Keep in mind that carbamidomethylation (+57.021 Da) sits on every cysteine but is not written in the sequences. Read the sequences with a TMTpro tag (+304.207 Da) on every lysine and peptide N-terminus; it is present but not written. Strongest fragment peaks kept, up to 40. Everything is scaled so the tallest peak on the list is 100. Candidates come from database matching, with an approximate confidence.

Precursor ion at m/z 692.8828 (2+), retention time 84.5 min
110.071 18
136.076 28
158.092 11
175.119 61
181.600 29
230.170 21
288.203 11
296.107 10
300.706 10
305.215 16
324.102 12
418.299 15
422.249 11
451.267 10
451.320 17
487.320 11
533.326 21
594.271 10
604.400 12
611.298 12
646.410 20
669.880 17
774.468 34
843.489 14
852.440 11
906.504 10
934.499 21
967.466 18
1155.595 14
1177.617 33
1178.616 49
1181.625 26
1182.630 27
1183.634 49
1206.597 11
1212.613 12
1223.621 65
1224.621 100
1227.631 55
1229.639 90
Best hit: LS[+27.9949]IQCYLR (90%)
Modifications: formylation on S2 | Bonds covered: 7 of 7 | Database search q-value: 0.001 | From protein: Hydroxymethylglutaryl-CoA synthase, mitochondrial (Hmgcs2, P54869) | Residues: 257-264 | Neutral mass: 1383.751 Da | Residues whose order the peaks leave open: none
Fragment ions:
immonium Y: 136.076
y1-17: 158.092
y1: 175.119
y2: 288.203
tag ion: 305.215
b1: 418.299
y3: 451.267
b2: 533.326
y4-17: 594.271
y4: 611.298
b3: 646.410
b4: 774.468
y6: 852.440
a5: 906.504
b5: 934.499
y7: 967.466

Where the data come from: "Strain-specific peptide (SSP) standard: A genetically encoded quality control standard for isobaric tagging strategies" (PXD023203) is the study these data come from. The origin of the sample is Mus musculus. Conditions of this sample: material: liver; mixed channels: liver from 8 mouse strains (129S1/SvImJ, A/J, C57BL/6J, CAST/EiJ, NOD/ShiLtJ, NZO/HlLtJ, PWK/PhJ, WSB/EiJ). Digestion of the proteins employed trypsin. Instrument: Orbitrap Eclipse; fragmentation: HCD.